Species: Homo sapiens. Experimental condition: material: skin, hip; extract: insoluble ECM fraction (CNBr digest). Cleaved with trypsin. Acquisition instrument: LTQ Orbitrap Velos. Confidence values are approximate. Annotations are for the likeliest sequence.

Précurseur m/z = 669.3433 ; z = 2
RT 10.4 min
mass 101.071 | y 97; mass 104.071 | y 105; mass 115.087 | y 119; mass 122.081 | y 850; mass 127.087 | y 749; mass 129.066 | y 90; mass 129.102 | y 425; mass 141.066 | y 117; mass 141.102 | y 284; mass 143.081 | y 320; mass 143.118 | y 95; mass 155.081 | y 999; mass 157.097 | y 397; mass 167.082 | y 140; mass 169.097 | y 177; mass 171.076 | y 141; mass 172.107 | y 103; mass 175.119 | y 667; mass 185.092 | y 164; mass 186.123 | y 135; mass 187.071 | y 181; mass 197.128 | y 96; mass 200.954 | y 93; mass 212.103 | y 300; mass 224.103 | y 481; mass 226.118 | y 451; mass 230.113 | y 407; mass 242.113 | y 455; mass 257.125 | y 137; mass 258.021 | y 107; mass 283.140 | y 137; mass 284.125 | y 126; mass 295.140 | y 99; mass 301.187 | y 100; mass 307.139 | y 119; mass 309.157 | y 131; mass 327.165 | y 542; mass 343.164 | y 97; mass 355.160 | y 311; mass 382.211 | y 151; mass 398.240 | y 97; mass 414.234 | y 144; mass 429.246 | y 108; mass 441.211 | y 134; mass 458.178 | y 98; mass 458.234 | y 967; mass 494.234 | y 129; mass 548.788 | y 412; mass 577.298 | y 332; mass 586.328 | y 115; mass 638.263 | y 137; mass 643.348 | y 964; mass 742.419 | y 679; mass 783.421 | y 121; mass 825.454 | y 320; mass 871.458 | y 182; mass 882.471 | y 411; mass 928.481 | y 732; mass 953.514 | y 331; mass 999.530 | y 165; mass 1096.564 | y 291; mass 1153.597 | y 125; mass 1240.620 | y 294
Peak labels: y(1) at 175.119, y(4) at 458.234, y(5) at 586.328, y(6) at 643.348, y(7) at 742.419, y(8) at 871.458, y(9) at 928.481, y(10) at 999.530, y(11) at 1096.564, y(11)²⁺ at 548.788, y(12) at 1153.597, y(12)²⁺ at 577.298, y(13) at 1240.620, b(2) at 185.092, b(3) at 242.113, y(4)-NH3 at 441.211, b(2)-H2O at 167.082, b(3)-H2O at 224.103, a(2) at 157.097, internal AG-CO at 101.071, internal GP-CO at 127.087, internal AG at 129.066, internal PA-CO at 141.102, internal GP at 155.081, internal PA at 169.097, internal GK at 186.123, internal GE at 187.071, internal GPA at 226.118, internal GPAG at 283.140, internal PGE at 284.125, internal PAGE at 355.160, internal EVGK at 414.234
Call: PSGPAGEVGKPGER (very high)
Mods: none
Calculated mass: 1336.6735 Da
Explained intensity: 64%
From protein: Collagen alpha-2(I) chain (COL1A2, P08123)
Protein positions: 560-573
Cleavage: one end was not made by the enzyme